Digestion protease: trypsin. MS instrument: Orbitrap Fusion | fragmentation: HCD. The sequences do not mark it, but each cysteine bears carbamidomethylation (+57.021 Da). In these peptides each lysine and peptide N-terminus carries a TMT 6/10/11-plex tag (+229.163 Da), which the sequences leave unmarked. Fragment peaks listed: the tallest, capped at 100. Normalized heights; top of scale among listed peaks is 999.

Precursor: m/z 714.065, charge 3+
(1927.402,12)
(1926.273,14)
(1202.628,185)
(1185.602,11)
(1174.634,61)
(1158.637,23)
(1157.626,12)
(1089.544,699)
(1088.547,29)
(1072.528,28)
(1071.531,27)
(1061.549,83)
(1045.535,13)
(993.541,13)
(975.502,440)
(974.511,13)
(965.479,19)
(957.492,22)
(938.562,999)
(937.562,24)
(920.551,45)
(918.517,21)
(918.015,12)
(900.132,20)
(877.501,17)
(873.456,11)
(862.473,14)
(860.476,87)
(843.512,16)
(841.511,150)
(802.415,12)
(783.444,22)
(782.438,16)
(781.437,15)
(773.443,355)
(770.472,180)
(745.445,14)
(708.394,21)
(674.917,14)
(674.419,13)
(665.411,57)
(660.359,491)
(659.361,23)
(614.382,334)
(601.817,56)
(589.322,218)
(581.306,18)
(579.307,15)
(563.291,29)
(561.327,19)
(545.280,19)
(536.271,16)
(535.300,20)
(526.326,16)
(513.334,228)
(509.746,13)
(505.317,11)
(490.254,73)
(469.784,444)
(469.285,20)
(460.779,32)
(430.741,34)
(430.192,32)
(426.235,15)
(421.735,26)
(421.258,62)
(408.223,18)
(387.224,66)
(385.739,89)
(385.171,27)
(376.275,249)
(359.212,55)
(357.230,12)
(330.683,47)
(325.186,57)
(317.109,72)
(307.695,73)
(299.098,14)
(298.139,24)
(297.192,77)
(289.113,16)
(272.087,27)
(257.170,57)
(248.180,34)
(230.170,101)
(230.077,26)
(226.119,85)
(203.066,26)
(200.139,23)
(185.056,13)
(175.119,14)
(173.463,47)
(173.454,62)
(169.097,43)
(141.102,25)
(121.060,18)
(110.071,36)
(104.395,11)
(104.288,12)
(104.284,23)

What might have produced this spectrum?
* EMVALSDNIPAGVTHK, 99%

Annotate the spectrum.
ion	m/z
imm H	110.071
internal PA-CO	141.102
internal PA	169.097
internal SD-H2O	185.056
internal SD	203.066
internal PAG	226.119
internal DN	230.077
cleaved tag	230.170
y2(2+)	257.170
internal SDN-H2O	299.098
y3(2+)	307.695
internal SDN	317.109
internal NIP	325.186
y4(2+)	357.230
b1	359.212
y1	376.275
y5(2+)	385.739
y6(2+)	421.258
internal PAGVT	426.235
internal LSDN	430.192
y7-H2O(2+)	460.779
y7(2+)	469.784
b2	490.254
y2	513.334
y8(2+)	526.326
a3	561.327
internal PAGVTH	563.291
b3	589.322
y3	614.382
b4	660.359
parent-NH3(3+)	708.394
a5	745.445
y5	770.472
b5	773.443
y6	841.511
b6	860.476
y7-H2O	920.551
y7	938.562
b7-H2O	957.492
b7	975.502
a8	1061.549
b8-H2O	1071.531
b8-H2O+i	1072.528
b8	1089.544
a9	1174.634
b9-NH3	1185.602
b9	1202.628

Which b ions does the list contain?
b1, b2, b3, b4, b5, b6, b7, b8 and b9.

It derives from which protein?
Sperm-associated microtubule inner protein 4 (SPMIP4, Q8N865), residues 376 to 391.